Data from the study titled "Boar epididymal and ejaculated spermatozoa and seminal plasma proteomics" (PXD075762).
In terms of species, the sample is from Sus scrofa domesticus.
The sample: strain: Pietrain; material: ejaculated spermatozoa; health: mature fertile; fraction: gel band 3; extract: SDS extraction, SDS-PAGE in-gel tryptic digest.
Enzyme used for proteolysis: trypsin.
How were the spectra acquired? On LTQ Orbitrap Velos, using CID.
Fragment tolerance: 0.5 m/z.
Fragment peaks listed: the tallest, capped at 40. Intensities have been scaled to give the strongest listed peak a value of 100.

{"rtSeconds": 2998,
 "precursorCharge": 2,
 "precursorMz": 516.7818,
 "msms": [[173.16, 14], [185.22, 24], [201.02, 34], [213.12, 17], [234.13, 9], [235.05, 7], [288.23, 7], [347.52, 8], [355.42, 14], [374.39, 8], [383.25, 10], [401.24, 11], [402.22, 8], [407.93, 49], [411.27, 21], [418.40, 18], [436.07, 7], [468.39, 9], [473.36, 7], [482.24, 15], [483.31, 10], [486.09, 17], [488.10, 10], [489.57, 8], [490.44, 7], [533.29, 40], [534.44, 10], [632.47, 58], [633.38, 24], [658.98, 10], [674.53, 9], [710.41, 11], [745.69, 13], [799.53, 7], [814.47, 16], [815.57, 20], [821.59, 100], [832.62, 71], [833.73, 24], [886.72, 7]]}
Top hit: AESLVDALSK
P(correct): 0.99
Chemical formula: C44H77N11O17
Theoretical neutral mass: 1031.5499 Da
Precursor mass error: -0.8 ppm
Intensity explained: 60%
Bond coverage: 8 of 9
Observed mass: 1031.549 Da
Order taken from the database: A1-E2
Fragment ions:
234.13: y2
347.52: y3
418.40: y4
533.29: y5
632.47: y6
745.69: y7
832.62: y8
201.02: b2
288.23: b3
401.24: b4
799.53: b8
886.72: b9
814.47: y8-H2O
815.57: y8-NH3
407.93: y8-H2O 2+
383.25: b4-H2O
482.24: b5-H2O
173.16: a2
534.44: y5 M+1
633.38: y6 M+1
833.73: y8 M+1